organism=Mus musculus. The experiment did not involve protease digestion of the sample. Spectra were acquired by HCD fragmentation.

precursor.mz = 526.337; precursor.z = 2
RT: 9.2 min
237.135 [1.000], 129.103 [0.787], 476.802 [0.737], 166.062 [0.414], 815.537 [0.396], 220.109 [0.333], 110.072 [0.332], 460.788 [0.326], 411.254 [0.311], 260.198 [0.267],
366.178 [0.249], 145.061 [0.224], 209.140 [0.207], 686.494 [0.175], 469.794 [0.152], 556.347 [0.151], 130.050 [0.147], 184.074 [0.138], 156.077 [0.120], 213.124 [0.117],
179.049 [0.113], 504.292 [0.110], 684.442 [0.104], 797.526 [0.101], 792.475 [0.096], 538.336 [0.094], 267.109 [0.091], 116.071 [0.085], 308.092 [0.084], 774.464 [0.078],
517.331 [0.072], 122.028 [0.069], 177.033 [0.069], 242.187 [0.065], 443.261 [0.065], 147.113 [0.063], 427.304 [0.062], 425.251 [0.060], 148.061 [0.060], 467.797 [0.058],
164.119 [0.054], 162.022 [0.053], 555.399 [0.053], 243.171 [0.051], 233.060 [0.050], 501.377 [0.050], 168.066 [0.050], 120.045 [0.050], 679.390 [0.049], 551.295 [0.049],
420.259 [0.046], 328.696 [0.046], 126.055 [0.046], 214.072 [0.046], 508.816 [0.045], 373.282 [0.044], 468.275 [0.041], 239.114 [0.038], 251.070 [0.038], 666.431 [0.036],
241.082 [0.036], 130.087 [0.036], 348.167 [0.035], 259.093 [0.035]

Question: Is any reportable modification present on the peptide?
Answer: Modifications to report: none.

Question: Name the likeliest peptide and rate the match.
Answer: VHEGKKIKL
Certainty: 99%

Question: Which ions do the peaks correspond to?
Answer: 110.072: immonium H, 209.140: a2, 237.135: b2, 239.114: internal-HE-CO, 242.187: y2-H2O, 243.171: y2-NH3, 260.198: y2, 267.109: internal-HE, 348.167: b3-H2O, 366.178: b3, 373.282: y3, 427.304: internal-GKKI, 443.261: internal-EGKK, 460.788: b8²⁺, 467.797: y8-H2O²⁺, 476.802: y8²⁺, 501.377: y4, 517.331: p-H2O²⁺, 551.295: b5, 679.390: b6, 686.494: y6, 774.464: b7-H2O, 792.475: b7, 797.526: y7-H2O, 815.537: y7

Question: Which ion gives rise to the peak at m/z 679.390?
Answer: The m/z 679.390 peak is b6, meaning the first 6 residues (VHEGKK), charge 1+.

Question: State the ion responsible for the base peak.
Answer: The ion b2 gives the peak at m/z 237.135; it corresponds to the first 2 residues (VH), charge 1+.

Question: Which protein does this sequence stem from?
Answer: Fatty acid-binding protein, liver (Fabp1, P12710), residues 42 to 50.